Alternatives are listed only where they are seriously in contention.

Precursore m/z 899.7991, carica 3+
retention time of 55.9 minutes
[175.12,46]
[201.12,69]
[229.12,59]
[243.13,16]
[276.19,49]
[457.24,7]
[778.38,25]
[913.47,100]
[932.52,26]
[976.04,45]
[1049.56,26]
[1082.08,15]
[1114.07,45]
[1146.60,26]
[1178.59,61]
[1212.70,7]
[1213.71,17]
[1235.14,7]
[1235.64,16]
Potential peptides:
1) EVIEEM[+15.9949]SSGVERPIVLPLSNPTER - 0.90
Error: +2.4 ppm | Cleavages seen: 8 of 23 | Order taken from the database: E1-V2, S8-L16, P17-E23
Explained peaks:
[175.12,46] y1
[201.12,69] a2
[229.12,59] b2
[243.13,16] IE internal
[276.19,49] ?
[457.24,7] y8²⁺
[778.38,25] b14-NH3²⁺
[913.47,100] y8
[932.52,26] y17²⁺
[976.04,45] y18²⁺
[1049.56,26] y19²⁺
[1082.08,15] y20-CH4SO²⁺
[1114.07,45] y20²⁺
[1146.60,26] y21-CH4SO²⁺
[1178.59,61] y21²⁺
[1212.70,7] ?
[1213.71,17] ?
[1235.14,7] y22²⁺
[1235.64,16] y22²⁺ M+1

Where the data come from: Recorded for this sample: organism: Homo sapiens; material: dental calculus (ancient). Enzyme used for proteolysis: trypsin. Analysis was carried out on Q Exactive HF.